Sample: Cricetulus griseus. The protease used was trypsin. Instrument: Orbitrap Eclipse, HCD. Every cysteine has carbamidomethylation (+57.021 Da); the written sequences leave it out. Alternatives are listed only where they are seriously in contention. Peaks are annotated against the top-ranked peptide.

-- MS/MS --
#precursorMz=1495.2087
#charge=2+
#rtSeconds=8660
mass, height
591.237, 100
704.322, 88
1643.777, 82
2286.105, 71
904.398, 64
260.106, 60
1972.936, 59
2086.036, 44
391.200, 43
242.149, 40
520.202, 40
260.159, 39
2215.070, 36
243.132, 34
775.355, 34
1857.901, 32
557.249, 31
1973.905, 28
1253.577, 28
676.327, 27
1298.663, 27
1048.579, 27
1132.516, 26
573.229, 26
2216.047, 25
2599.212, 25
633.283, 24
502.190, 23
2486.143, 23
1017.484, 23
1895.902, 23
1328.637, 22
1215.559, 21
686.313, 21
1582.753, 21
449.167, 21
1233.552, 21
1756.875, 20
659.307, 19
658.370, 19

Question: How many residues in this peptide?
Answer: The peptide is 27 residues long.

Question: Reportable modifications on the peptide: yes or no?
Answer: Nope.

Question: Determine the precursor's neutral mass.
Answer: 2988.403 Da, which is the difference m/z − 1.00728 multiplied by 2.

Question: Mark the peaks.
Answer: 260.159 (y2 +QL), 391.200 (y3 +M), 1048.579 (y9), 1298.663 (y11 +SY), 1643.777 (y14 +SEE), 1756.875 (y15 +L), 1857.901 (y16 +T), 1972.936 (y17 +D), 2086.036 (y18 +L), 2215.070 (y19 +E), 2286.105 (y20 +A), 520.202 (b5), 591.237 (b6 +A), 704.322 (b7 +I), 775.355 (b8 +A), 904.398 (b9 +E), 1017.484 (b10 +L), 1132.516 (b11 +D), 1233.552 (b12 +T), 2486.143 (b23), 2599.212 (b24 +I), 242.149 (y2-H2O), 243.132 (y2-NH3), 502.190 (b5-H2O), 573.229 (b6-H2O), 686.313 (b7-H2O), 1215.559 (b12-H2O), 1328.637 (b13-H2O), 676.327 (a7), 260.106 (MQ internal), 449.167 (AFDD internal)

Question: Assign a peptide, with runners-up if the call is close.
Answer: AAFDDAIAELDTLSEESYKDSTLIMQL
Confidence: 99%

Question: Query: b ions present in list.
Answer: b5, b6, b7, b8, b9, b10, b11, b12, b23 and b24.

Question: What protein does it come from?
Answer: 14-3-3 protein epsilon (LOC100753603, A0A8C2LRM9), residues 197 to 223.

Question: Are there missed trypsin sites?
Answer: Missed cleavage count: 1; located after K19.